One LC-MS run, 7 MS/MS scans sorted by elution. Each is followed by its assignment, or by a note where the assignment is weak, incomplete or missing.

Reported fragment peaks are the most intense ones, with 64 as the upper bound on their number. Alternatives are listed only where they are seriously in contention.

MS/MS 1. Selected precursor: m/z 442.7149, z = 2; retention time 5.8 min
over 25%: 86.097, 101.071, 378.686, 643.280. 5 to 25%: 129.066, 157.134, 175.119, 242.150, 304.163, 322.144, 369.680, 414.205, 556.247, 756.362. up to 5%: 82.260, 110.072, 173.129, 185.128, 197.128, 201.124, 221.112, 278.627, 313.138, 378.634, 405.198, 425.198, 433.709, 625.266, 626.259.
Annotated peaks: none made
Peptide candidates: unidentified

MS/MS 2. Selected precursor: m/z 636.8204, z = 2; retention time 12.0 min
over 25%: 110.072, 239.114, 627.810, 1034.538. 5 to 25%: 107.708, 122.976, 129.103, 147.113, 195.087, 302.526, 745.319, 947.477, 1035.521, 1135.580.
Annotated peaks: imm H 110.072; parent-H2O++ 627.810; b2 239.114; y10 1034.538; y1-H2O 129.103; y1 147.113; y11 1135.580; b7 745.319; y9 947.477
Peptide candidates: {"HTSYQAGPANVK": "90%"}

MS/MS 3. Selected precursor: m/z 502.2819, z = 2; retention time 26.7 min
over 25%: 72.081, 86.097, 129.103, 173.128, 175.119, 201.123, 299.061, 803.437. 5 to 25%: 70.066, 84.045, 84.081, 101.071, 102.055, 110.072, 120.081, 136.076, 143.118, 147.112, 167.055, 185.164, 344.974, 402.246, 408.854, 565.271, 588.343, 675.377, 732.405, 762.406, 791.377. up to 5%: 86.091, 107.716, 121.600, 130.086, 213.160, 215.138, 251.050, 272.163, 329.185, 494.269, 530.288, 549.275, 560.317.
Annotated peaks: imm L/I 86.097; a2 173.128; y9 803.437; b2 201.123; imm V 72.081; y1 175.119; y8 732.405; y6 588.343; y4 402.246; y7 675.377; b3 272.163; b4 329.185
Peptide candidates: {"SLAGSSVGGIR": "80%"}

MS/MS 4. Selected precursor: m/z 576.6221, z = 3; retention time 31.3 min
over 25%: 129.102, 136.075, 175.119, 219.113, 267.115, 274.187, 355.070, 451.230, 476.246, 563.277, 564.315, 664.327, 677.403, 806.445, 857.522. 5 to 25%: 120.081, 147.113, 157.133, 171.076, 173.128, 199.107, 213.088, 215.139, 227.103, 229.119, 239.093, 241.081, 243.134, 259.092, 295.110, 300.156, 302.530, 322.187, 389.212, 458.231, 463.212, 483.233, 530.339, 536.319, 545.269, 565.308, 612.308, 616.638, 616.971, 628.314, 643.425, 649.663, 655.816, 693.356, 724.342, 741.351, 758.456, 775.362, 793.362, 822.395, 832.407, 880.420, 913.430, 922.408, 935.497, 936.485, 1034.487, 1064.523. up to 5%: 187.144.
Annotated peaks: none made
Peptide candidates: unknown

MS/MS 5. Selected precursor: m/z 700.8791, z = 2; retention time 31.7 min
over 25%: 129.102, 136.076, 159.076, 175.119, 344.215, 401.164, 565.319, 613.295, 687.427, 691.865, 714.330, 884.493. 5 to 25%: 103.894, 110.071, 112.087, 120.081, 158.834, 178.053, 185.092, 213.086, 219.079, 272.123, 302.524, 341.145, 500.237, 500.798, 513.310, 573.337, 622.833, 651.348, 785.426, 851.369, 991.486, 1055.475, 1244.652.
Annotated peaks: y10++ 565.319; a2 129.102; y1 175.119; y6 687.427; y6++ 344.215; b4 401.164; y8-NH3 884.493; b7 714.330; parent-H2O++ 691.865; y12++ 651.348; y11 1244.652; b5 500.237; b3 272.123; y11++ 622.833; y7-NH3 785.426; y9++ 500.798; imm R-NH3 112.087
Peptide candidates: {"VGDEVVDGSVLRR": "95%"}

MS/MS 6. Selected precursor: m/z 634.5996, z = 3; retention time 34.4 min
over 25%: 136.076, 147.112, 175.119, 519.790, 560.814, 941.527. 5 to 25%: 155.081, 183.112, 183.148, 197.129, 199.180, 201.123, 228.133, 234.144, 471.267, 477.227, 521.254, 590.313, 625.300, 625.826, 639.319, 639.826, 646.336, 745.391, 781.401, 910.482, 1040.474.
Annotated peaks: none made
Peptide candidates: no reliable match

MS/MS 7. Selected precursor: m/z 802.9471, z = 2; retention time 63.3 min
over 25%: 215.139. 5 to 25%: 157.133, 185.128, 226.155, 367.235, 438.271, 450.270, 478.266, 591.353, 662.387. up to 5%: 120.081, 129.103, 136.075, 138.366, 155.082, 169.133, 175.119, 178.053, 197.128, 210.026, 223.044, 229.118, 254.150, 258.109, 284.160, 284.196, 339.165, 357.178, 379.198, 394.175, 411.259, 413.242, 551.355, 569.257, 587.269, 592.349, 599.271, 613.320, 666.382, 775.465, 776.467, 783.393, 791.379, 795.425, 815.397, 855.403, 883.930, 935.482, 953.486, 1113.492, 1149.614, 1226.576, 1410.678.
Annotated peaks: none made
Peptide candidates: none found

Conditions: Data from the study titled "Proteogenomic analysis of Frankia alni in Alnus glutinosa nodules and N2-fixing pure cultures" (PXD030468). Organism: Frankia alni. The peptides come from proteins digested with trypsin. The mass spectrometer used for acquisition was Q Exactive HF.